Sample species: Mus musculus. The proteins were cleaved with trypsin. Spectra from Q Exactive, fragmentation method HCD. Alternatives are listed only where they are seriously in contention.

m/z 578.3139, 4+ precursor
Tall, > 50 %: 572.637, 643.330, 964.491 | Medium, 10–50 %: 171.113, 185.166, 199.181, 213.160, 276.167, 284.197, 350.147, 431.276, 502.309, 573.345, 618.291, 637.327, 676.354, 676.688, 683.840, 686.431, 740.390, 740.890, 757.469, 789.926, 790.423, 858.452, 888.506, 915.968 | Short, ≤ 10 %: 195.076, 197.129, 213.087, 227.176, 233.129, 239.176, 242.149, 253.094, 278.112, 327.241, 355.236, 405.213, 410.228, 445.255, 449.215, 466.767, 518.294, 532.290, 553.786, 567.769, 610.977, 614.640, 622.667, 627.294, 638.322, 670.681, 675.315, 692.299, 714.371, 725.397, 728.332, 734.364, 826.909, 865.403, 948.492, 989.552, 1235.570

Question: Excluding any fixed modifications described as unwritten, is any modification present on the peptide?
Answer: Negative.

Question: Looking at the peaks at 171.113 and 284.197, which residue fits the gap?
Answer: Subtraction gives 113.084, which matches the residue mass of leucine or isoleucine (L/I) (113.084).

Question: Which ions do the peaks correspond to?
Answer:
mz,ion
276.167,y2 +TR
405.213,y3 +E
518.294,y4 +L
734.364,y6 +SE
865.403,y7 +M
683.840,y11++
740.390,y12++ +I
789.926,y13++ +V
858.452,y14++ +H
572.637,y14+++
915.968,y15++ +D
610.977,y15+++
964.491,y16++ +P
643.330,y16+++
676.354,y17+++ +V
171.113,b2 +GL
284.197,b3 +L
185.166,internal-LV-CO
197.129,internal-VP
199.181,internal-LL-CO
213.087,internal-PD
213.160,internal-LV
227.176,internal-LL
253.094,internal-DH
350.147,internal-PDH
449.215,internal-VPDH
676.688,y17+++ isotope
740.890,y12++ isotope
790.423,y13++ isotope

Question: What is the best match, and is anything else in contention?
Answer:
  GLLVPDHVITRLMMSELETR: 0.99